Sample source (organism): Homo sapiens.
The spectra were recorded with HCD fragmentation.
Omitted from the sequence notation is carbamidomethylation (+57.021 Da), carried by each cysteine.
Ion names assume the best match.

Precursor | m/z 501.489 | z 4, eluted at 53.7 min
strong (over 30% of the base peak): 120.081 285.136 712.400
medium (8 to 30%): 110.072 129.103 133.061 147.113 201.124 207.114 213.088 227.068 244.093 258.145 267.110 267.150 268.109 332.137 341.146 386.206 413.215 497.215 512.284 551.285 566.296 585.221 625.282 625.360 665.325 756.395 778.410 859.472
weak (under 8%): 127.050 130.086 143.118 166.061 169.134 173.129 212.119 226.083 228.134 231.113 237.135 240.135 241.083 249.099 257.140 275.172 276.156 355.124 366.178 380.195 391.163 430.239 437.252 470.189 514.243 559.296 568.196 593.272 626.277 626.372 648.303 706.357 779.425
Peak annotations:
mz,ion
147.113,y1
276.156,y2
413.215,y3
207.114,y3++
512.284,y4
712.400,y6
859.472,y7
430.239,y7++
285.136,b2
497.215,b4
129.103,y1-H2O
130.086,y1-NH3
258.145,y2-H2O
257.140,a2
173.129,SL-CO internal
201.124,SL internal
213.088,PD internal
237.135,VH internal
244.093,DQ internal
249.099,HE-H2O internal
267.110,HE internal
341.146,PDQ internal
366.178,VHE internal
391.163,DQF internal
437.252,SLVH internal
470.189,PDQE internal
110.072,immonium H
120.081,immonium F
Likeliest peptide: FHPDQEDQFFSLVHEK [0.99]
Molecular formula: C92H127N23O28 | Matched intensity: 62% | Protein match: FAST kinase domain-containing protein 4 (TBRG4, Q969Z0) | Protein positions: 381-396 | Species: Homo sapiens | Order not shown by the fragments: F1-H2, P3-D4, Q5-F9, S11-L12